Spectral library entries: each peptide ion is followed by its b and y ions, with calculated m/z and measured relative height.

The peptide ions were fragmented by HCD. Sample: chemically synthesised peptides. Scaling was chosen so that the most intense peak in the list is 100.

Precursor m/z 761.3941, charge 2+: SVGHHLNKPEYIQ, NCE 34
147.076 100 y1
187.108 15 b2
244.129 19 b3
260.160 50 y2
381.188 63 b4
423.224 7 y3
437.238 9 b8++
446.232 1 y7++
485.764 6 b9++
518.247 79 b5
550.286 24 b10++
552.266 2 y4
571.304 9 y9++
631.331 68 b6
631.817 63 b11++
639.833 7 y10++
649.319 34 y5
668.344 6 y11++
688.359 24 b12++
745.374 66 b7
777.414 11 y6
873.469 39 b8
891.457 12 y7
970.522 2 b9
1004.541 14 y8
1099.564 15 b10
1141.600 24 y9
1262.628 15 b11
1278.659 1 y10
1335.680 2 y11
1375.712 6 b12

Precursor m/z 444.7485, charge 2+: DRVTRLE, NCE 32
148.060 12 y1
261.145 5 y2
272.135 5 b2
314.680 20 b5++
371.204 4 b3
387.235 100 y6++
417.246 3 y3
472.251 5 b4
518.293 20 y4
617.362 27 y5

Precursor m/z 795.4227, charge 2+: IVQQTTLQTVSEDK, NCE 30
147.113 7 y1
213.160 44 b2
262.140 29 y2
341.218 43 b3
391.182 9 y3
469.277 9 b4
478.214 80 y4
561.288 1 y10++
570.325 11 b5
577.283 24 y5
678.330 60 y6
689.346 19 y12++
784.456 1 b7
806.389 57 y7
912.515 3 b8
919.473 51 y8
1020.521 75 y9
1121.568 100 y10
1249.627 56 y11
1377.686 27 y12

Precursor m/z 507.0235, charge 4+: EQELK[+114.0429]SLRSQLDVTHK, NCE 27
147.113 8 y1
193.113 2 y3++
242.648 15 y4++
258.108 6 b2
284.172 10 y2
300.161 7 y5++
356.703 4 y6++
385.219 25 y3
387.151 4 b3
399.563 1 y10+++
428.574 9 y11+++
484.288 32 y4
500.235 2 b4
509.286 38 y12+++
542.299 11 y9++
546.981 27 y13+++
581.307 6 b14+++
589.995 7 y14+++
593.315 7 b9++
598.841 14 y10++
599.315 49 y5
626.994 9 b15+++
632.681 2 y15+++
642.357 100 y11++
657.344 4 b10++
712.399 9 y6
763.426 10 y12++
771.400 2 b12++
927.489 2 y8

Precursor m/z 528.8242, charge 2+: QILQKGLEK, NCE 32
147.113 37 y1
242.150 35 b2
276.155 14 y2
351.711 4 y6++
355.234 10 b3
389.239 4 y3
408.253 24 y7++
446.261 38 y4
455.771 6 b8++
464.795 7 y8++
483.293 2 b4
574.356 38 y5
702.414 31 y6
781.493 2 b7
815.499 100 y7
910.536 7 b8
928.583 9 y8

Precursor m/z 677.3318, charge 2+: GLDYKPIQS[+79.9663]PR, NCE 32
171.113 19 b2
175.119 11 y1
272.172 99 y2
286.140 100 b3
389.186 14 y6++
439.170 3 y3
449.203 14 b4
453.234 6 y7++
534.766 6 y8++
567.229 2 y4
577.298 3 b5
592.279 3 y9++
674.351 4 b6
777.365 100 y6
787.435 3 b7
905.460 7 y7
915.493 2 b8
1068.524 4 y8
1183.551 4 y9

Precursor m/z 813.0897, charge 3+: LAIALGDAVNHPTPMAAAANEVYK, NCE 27
147.113 5 y1
185.128 38 b2
298.213 35 b3
310.176 7 y2
369.250 47 b4
482.334 9 b5
538.287 4 y4
582.790 9 y11++
652.330 5 y5
723.367 5 y6
750.369 5 y14++
794.404 7 y7
807.391 25 y15++
856.925 5 y16++
865.441 5 y8
892.443 15 y17++
893.469 7 b19++
936.479 9 y9
949.957 16 y18++
978.468 100 y19++
1035.010 62 y20++
1070.528 55 y21++
1127.070 18 y22++
1162.589 9 y23++
1164.572 7 y11
1362.672 16 y13

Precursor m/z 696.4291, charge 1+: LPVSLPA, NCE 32
187.108 56 y2
211.144 36 b2
300.192 11 y3
310.213 28 b3
387.224 1 y4
397.245 100 b4
510.329 43 b5
583.345 5 y6

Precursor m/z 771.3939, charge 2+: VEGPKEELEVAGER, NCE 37
175.119 30 y1
229.118 15 b2
286.140 13 b3
304.162 3 y2
361.183 14 y3
432.220 24 y4
506.253 2 b9++
511.287 2 b5
531.289 36 y5
580.301 13 y10++
619.817 3 b12++
628.828 19 y11++
640.330 7 b6
657.338 27 y12++
660.331 35 y6
721.860 14 y13++
769.373 3 b7
773.415 49 y7
882.457 5 b8
902.458 71 y8
1011.499 4 b9
1031.500 100 y9
1159.595 31 y10
1256.648 10 y11
1313.670 21 y12
1442.712 2 y13

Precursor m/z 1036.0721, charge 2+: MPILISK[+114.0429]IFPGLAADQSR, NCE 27
175.119 3 y1
229.101 2 b2
342.185 18 b3
390.210 10 y3
455.269 33 b4
505.237 3 y4
568.353 28 b5
576.274 7 y5
647.311 14 y6
655.385 7 b6
656.378 2 b11++
708.883 2 y12++
752.399 4 y13++
760.395 2 y7
808.941 5 y14++
817.416 7 y8
865.483 10 y15++
897.523 15 b7
914.469 100 y9
922.025 2 y16++
970.552 5 y17++
1010.607 37 b8
1061.537 78 y10
1157.675 39 b9
1174.621 34 y11
1416.759 12 y12
1424.833 4 b12
1495.870 2 b13
1503.791 39 y13
1566.908 1 b14
1616.875 15 y14
1729.960 4 y15

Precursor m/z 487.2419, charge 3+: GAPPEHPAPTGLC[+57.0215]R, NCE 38
129.066 15 b2
175.119 18 y1
335.150 3 y2
352.181 30 y6++
448.234 6 y3
504.756 8 y9++
505.255 34 y4
606.303 43 y5
617.803 9 y11++
666.330 13 y12++
686.326 12 b7
703.356 99 y6
774.393 12 y7
854.416 3 b9
871.445 100 y8
1008.504 8 y9
1137.547 2 y10

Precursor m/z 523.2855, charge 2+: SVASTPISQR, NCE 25
175.119 5 y1
187.108 55 b2
258.145 23 b3
300.677 9 y5++
303.178 2 y2
345.177 6 b4
351.201 5 y6++
390.210 6 y3
430.235 9 y8++
446.225 5 b5
479.769 1 y9++
503.294 3 y4
600.346 97 y5
701.394 23 y6
788.426 46 y7
859.463 100 y8